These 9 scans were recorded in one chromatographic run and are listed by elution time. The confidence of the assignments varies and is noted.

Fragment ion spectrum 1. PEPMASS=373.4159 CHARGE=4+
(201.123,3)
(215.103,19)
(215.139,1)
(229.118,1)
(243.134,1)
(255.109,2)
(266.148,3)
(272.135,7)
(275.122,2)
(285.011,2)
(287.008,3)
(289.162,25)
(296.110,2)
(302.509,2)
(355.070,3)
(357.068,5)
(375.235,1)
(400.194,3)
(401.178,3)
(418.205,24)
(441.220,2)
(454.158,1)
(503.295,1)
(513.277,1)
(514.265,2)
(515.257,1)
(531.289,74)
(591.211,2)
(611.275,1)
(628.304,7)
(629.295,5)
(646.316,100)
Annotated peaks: no ion series assigned
Proposed peptide: no confident match

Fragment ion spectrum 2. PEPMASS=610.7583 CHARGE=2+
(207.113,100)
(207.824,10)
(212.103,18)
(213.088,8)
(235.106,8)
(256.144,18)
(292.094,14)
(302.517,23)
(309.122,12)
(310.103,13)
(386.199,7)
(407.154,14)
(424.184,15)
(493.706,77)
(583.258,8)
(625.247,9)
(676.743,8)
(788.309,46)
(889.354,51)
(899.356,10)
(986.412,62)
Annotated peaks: 625.247 [y4], 788.309 [y5 +Y], 889.354 [y6 +T], 986.412 [y7 +P], 493.706 [y7 2+], 235.106 [b2 +SF], 386.199 [y3-NH3], 207.113 [a2]
Proposed peptide: SFPTYC[Cysteinyl]QQK (confidence 90%)
Calculated monoisotopic mass: 1219.5002 Da

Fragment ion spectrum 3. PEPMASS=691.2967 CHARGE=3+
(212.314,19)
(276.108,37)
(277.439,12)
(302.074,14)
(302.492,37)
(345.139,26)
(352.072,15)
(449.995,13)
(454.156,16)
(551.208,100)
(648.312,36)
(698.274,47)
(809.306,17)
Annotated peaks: 454.156 [y3 +GC[Cysteinyl]R], 551.208 [y4 +P], 276.108 [y4 2+], 698.274 [y5 +F], 345.139 [b3 +SEQ], 809.306 [y6-NH3]
Proposed peptide: SEQLKEESEGEQFPGC[Cysteinyl]R (confidence 40%)

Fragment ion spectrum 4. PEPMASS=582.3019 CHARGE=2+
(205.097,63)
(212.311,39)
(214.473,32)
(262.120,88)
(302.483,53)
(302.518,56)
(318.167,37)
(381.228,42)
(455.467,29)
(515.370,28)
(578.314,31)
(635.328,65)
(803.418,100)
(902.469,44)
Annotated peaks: 205.097 [y1 +W], 262.120 [y2 +G], 635.328 [b8], 318.167 [b8 2+], 803.418 [b10 +PA]
Proposed peptide: AHLAGGAGPAVGW (confidence 90%)
Calculated monoisotopic mass: 1162.5883 Da

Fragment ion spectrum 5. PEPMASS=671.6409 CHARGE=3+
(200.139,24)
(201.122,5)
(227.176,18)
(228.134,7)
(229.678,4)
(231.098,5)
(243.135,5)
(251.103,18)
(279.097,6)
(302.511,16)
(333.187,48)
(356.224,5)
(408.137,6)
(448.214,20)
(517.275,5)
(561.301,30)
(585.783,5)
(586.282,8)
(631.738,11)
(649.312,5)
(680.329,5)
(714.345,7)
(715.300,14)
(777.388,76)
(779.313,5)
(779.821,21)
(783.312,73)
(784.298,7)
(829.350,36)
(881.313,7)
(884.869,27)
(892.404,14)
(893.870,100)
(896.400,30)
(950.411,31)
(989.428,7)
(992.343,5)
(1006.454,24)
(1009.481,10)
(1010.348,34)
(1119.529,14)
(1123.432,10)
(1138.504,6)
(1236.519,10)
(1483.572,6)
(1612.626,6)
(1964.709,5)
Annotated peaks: 517.275 [y4], 680.329 [y5 +Y], 777.388 [y6 +P], 892.404 [y7 +D], 715.300 [y11 2+], 779.821 [y12 2+ +E], 829.350 [y13 2+ +V], 893.870 [y14 2+ +E], 950.411 [y15 2+ +I], 227.176 [b2 +II], 356.224 [b3 +E], 1236.519 [b10], 884.869 [y14-H2O 2+], 200.139 [internal LN-CO], 228.134 [internal LN], 243.135 [internal IE]
Proposed peptide: IIEVEEEQEDPYLNDR with a sodium ion in place of a proton (+21.982 Da) (unlocalised) (confidence 90%)

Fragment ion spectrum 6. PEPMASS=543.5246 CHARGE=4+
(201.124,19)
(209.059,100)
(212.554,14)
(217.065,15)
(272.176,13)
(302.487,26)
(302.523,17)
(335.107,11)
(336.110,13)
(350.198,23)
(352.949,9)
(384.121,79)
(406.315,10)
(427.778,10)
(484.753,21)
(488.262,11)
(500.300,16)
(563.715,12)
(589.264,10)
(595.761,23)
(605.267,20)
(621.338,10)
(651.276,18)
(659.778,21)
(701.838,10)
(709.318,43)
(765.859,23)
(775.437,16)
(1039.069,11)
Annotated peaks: 350.198 [y6 2+], 484.753 [y9 2+ +GPD], 595.761 [y10 2+ +C[Cysteinyl]], 659.778 [y11 2+ +Q], 709.318 [y12 2+ +V], 765.859 [y13 2+ +I], 651.276 [y11-NH3 2+]
Proposed peptide: LVEWIIVQC[Cysteinyl]GPDVGRPDR (confidence 40%)

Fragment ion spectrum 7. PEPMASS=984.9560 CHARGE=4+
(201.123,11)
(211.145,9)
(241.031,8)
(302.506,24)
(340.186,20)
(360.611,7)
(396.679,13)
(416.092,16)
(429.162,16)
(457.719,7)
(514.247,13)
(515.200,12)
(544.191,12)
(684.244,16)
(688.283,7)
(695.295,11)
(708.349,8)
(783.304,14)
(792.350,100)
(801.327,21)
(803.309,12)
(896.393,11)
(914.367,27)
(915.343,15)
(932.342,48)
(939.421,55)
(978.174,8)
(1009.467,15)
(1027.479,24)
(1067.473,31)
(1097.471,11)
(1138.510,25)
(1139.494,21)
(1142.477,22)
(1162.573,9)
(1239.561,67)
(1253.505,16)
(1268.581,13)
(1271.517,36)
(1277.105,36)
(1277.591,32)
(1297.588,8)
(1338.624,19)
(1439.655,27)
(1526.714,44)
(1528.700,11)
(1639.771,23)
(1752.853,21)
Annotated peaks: 695.295 [y6], 792.350 [y7 +P], 396.679 [y7 2+], 939.421 [y8 +F], 1067.473 [y9 +Q], 1138.510 [y10 +A], 1239.561 [y11 +T], 1338.624 [y12 +V], 1439.655 [y13 +T], 1526.714 [y14 +S], 1639.771 [y15 +L], 1752.853 [y16 +L], 1277.105 [y24 2+], 201.123 [b2 +VT], 688.283 [b6], 803.309 [b7 +D], 932.342 [b8 +E], 1142.477 [b10 +PI], 1271.517 [b11 +E], 1268.581 [y24-NH3 2+], 1253.505 [b11-H2O], 211.145 [internal PI], 340.186 [internal EPI], 429.162 [internal PSED], 544.191 [internal PSEDD]
Proposed peptide: VTEDENDEPIEIPSEDDGTVLLSTVTAQFPGAC[Cysteinyl]GLR (confidence 80%)

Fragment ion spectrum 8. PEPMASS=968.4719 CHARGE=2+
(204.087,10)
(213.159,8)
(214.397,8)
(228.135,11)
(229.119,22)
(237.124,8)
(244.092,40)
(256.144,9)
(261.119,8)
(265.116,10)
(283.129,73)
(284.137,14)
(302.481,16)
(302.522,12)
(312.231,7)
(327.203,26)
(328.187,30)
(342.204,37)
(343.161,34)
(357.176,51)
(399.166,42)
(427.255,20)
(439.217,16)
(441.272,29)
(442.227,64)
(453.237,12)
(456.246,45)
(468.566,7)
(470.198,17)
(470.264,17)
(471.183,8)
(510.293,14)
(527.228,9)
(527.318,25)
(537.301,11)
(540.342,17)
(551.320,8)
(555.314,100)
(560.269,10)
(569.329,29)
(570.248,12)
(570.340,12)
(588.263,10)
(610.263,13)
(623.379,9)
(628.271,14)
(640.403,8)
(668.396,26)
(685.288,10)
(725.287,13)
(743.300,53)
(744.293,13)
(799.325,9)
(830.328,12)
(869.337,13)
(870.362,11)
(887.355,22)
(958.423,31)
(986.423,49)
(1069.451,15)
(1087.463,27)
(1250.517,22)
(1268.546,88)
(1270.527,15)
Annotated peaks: 283.129 [y2 +TY], 439.217 [y4 +GV], 1268.546 [y12], 327.203 [b3 +VVQ], 442.227 [b4 +D], 555.314 [b5 +L], 668.396 [b6 +I], 265.116 [y2-H2O], 1250.517 [y12-H2O], 537.301 [b5-H2O], 527.318 [a5], 640.403 [a6], 244.092 [internal DAG], 342.204 [internal DLI], 343.161 [internal VQD], 357.176 [internal QDL], 399.166 [internal PWD], 456.246 [internal VQDL], 470.264 [internal QDLI], 527.228 [internal PWDAG], 628.271 [internal PWDAGT]
Proposed peptide: VVQDLIPWDAGTDSGVTY (confidence 90%)
Calculated monoisotopic mass: 1934.9262 Da

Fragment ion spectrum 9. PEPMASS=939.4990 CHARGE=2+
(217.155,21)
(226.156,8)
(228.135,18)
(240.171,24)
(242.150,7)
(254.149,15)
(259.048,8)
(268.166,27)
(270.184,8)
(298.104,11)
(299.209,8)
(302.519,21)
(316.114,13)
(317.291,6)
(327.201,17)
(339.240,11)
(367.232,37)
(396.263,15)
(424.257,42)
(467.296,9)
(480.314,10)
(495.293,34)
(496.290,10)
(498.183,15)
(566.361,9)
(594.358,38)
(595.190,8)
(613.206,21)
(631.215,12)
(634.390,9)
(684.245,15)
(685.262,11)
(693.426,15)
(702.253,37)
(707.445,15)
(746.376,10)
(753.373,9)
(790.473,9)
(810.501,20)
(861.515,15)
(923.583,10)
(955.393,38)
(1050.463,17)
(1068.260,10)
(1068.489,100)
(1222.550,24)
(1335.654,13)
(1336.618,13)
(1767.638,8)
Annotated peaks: 217.155 [y2 +VV], 810.501 [y9], 923.583 [y10 +I], 316.114 [b3 +EGE], 631.215 [b6 +EAD], 702.253 [b7 +A], 955.393 [b10 +PGV], 1068.489 [b11 +I], 1222.550 [b13 +PG], 1335.654 [b14 +I], 298.104 [b3-H2O], 498.183 [b5-H2O], 613.206 [b6-H2O], 684.245 [b7-H2O], 1050.463 [b11-H2O], 228.135 [internal VGA], 254.149 [internal PGV], 268.166 [internal IPG], 327.201 [internal GIVG], 367.232 [internal PGVI], 495.293 [internal PGIVGA]
Proposed peptide: EGEEADAPGVIPGIVGAVVV (confidence 90%)
Calculated monoisotopic mass: 1876.9782 Da

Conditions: The biological source of the sample is Homo sapiens. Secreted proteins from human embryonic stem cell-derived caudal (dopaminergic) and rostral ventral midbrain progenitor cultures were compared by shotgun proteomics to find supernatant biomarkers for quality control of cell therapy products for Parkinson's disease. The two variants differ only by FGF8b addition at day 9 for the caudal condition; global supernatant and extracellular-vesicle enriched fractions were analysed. The sample: method: label-free LC-MS/MS, Q Exactive HF-X. The protease here was trypsin. Dissociation method: HCD.